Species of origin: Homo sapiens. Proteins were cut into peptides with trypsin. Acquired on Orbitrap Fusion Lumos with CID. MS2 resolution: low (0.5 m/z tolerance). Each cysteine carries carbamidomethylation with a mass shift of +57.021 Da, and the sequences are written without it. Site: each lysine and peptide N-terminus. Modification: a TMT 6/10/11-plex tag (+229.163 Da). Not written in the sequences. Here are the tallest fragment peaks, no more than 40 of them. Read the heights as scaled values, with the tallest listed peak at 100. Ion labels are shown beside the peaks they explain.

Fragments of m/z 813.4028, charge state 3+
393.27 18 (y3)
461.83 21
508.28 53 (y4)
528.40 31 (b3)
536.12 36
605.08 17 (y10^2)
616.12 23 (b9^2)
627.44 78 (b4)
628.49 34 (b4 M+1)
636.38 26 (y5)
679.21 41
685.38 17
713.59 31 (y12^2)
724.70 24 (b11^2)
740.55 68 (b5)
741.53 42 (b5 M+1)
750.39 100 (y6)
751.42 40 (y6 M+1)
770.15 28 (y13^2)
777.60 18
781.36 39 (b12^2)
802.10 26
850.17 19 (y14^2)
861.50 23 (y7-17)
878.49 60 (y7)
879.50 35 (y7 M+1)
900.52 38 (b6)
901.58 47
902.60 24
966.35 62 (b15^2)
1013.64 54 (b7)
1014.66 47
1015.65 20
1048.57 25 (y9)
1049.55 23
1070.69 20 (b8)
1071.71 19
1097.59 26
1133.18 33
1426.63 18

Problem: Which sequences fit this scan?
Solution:
1. NLAVLCLGCCGLQNQDFAR [0.99]

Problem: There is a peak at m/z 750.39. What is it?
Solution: The ion observed at m/z 750.39 is y6. It represents the last 6 residues (NQDFAR), charge 1+.